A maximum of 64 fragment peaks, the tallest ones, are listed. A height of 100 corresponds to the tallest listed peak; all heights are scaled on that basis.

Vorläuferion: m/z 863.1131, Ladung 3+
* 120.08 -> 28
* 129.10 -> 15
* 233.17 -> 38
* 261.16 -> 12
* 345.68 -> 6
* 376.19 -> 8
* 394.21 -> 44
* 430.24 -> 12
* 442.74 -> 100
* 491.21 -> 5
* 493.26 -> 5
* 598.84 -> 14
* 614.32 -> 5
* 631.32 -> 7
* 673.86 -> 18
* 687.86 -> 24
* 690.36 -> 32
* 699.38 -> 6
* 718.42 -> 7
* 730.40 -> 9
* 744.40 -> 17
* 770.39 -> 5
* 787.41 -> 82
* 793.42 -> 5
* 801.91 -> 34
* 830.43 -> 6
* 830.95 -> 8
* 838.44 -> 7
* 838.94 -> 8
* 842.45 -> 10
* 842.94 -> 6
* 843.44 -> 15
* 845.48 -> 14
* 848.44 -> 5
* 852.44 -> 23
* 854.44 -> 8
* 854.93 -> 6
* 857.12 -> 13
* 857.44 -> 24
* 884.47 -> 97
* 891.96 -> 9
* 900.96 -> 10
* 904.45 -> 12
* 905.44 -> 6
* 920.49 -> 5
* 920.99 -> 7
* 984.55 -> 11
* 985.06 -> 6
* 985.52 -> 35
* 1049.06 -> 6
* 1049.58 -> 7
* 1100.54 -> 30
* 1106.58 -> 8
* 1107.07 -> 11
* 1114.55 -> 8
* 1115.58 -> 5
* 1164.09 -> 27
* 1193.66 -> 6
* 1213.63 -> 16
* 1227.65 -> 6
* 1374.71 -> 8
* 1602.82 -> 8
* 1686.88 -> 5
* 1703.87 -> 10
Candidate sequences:
1. FLDDEKRPPYIIDTPPPYPTGR, 99%
Cleavages seen: 14 of 21
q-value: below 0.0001
Protein match: Valine--tRNA ligase (valS, Q6LZP0)
Measured neutral mass: 2586.317 Da
Peak annotations:
Imm-F 120.08
a2 233.17
b2 261.16
y6²⁺ 345.68
b3 376.19
y7²⁺ 394.21
y4 430.24
y8²⁺ 442.74
b4 491.21
y9²⁺ 493.26
b10²⁺ 631.32
b11²⁺ 687.86
y6 690.36
int. PPYIID 699.38
b12²⁺ 744.40
y7-NH3 770.39
y7 787.41
b13²⁺ 801.91
y15²⁺ 842.45
b14-H2O²⁺ 843.44
b14²⁺ 852.44
precursor-H2O³⁺ 857.12
precursor-NH3³⁺ 857.44
y8 884.47
b15-H2O²⁺ 891.96
b15²⁺ 900.96
b7 904.45
y16²⁺ 920.49
y16²⁺ iso1 920.99
y17²⁺ 984.55
y9 985.52
y18²⁺ 1049.06
y10 1100.54
y19²⁺ 1106.58
y20²⁺ 1164.09
y11 1213.63
b11 1374.71
b13 1602.82
b14 1703.87

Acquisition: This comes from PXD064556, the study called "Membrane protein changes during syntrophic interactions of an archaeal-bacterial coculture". The study's record names Nitratidesulfovibrio vulgaris str. Hildenborough and Methanococcus maripaludis S2. The sample: treatment: monoculture; material: whole cells; medium: CCMA medium, anaerobic, 37 °C; time: stationary phase. Protein digestion was performed with trypsin. Fragmentation was carried out by HCD, with Orbitrap Exploris 480 as the instrument.